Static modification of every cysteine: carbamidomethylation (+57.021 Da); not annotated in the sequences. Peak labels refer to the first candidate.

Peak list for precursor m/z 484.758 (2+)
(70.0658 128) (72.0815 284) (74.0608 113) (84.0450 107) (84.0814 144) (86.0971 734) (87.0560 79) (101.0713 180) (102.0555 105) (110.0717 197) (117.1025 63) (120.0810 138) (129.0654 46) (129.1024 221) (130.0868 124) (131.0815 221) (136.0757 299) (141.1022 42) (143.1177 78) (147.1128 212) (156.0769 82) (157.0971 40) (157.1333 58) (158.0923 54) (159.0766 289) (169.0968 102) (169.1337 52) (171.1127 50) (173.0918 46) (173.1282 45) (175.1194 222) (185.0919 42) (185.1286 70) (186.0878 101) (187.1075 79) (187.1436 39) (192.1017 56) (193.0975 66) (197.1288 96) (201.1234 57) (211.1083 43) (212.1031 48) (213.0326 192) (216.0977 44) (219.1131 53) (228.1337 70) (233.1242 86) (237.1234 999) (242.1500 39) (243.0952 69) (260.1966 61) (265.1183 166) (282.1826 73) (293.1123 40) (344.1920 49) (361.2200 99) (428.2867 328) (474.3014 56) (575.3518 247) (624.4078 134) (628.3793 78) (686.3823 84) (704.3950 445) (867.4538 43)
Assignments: 72.08 (V immonium) | 74.06 (a1) | 84.05 (E-H2O immonium) | 86.10 (L/I immonium) | 102.06 (E immonium) | 136.08 (Y immonium) | 158.09 (y1-NH3) | 169.10 (internal SV-H2O) | 173.13 (internal IS-CO) | 175.12 (y1) | 187.11 (internal SV) | 201.12 (internal IS) | 237.12 (a2) | 265.12 (b2) | 293.11 (internal YE) | 344.19 (y3-NH3) | 361.22 (y3) | 474.30 (y4) | 575.35 (y5) | 686.38 (y6-H2O) | 704.40 (y6) | 867.45 (y7)
Rank 1: TYETISVR - high, 99%
PTMs: none | Chemical formula: C42H69N11O15 | Monoisotopic mass: 967.4975 Da | Source protein: PDZ domain-containing protein (CELE_ZK1321.4, G5EDL9) | Taxon: Caenorhabditis elegans

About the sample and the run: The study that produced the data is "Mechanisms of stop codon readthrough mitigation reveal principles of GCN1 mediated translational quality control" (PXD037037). The study's record names Caenorhabditis elegans and Homo sapiens. Enzyme used for proteolysis: trypsin. Mass spectrometer: Q Exactive HF. Fragmentation method: HCD.